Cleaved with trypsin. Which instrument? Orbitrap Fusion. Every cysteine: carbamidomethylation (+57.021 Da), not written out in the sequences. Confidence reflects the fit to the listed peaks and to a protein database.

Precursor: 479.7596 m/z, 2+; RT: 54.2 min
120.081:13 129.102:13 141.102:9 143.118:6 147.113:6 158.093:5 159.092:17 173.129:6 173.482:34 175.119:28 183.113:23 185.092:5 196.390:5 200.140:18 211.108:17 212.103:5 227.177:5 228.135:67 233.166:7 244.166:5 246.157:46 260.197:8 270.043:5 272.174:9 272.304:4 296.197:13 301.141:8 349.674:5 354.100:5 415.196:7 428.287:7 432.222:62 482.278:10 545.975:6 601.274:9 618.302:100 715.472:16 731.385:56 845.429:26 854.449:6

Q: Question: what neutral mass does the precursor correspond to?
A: Applying (m/z − 1.00728) × 2 yields 957.505 Da.

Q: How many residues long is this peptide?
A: The peptide is 8 residues long.

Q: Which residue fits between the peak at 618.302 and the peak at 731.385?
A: The step is 113.083; leucine or isoleucine (L/I) has residue mass 113.084 and matches it.

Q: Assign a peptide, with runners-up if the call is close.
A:
  LNIWGEAR 99%

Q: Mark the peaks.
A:
175.119 y1
246.157 y2
432.222 y4
618.302 y5
731.385 y6
845.429 y7
228.135 b2
158.093 y1-17
415.196 y4-17
601.274 y5-17
301.141 y5-17^2+
211.108 b2-17
200.140 a2
159.092 immonium W

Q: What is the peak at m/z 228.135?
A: The peak at m/z 228.135 is assigned to b2, which represents the first 2 residues (LN), charge 1+.

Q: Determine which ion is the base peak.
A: m/z: 618.302 | Ion: y5 | Description: the last 5 residues (WGEAR), charge 1+